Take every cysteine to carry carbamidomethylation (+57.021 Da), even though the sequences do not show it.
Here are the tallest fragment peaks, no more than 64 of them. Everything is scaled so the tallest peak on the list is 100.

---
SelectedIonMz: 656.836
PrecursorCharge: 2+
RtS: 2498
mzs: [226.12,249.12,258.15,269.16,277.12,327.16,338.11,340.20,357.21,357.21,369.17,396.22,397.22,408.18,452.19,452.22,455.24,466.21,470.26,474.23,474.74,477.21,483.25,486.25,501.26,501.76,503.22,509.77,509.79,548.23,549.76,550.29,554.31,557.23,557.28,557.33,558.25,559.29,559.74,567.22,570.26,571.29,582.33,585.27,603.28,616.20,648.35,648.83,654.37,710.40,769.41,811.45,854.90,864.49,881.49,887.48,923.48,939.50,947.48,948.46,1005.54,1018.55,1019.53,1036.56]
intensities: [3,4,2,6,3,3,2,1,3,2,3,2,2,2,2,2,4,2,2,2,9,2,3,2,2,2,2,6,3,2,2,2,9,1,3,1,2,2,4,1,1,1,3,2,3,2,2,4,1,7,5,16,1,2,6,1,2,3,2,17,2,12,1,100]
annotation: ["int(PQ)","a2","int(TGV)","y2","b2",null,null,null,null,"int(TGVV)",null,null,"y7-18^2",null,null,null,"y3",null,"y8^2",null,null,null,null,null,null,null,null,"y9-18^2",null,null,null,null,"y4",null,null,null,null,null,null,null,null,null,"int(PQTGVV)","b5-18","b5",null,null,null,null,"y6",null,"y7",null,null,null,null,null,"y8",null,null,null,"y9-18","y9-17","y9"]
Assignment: FEPQTGVVWLH
Chance of being right: 0.99
PTMs: none
Formula: C63H89N15O16
Calculated monoisotopic mass: 1311.6612 Da
Protein match: Mitochondrial-type Fe-S cluster assembly protein NFU (CCNA_00060, A0A0H3C5V1)
Measured neutral mass: 1311.657 Da

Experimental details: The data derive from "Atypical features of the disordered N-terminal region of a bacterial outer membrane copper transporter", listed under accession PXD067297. Sample source (organism): Caulobacter vibrioides NA1000. Experimental condition: strain: NA1000; medium: PYE. The protease here was trypsin. Acquisition instrument: timsTOF Pro.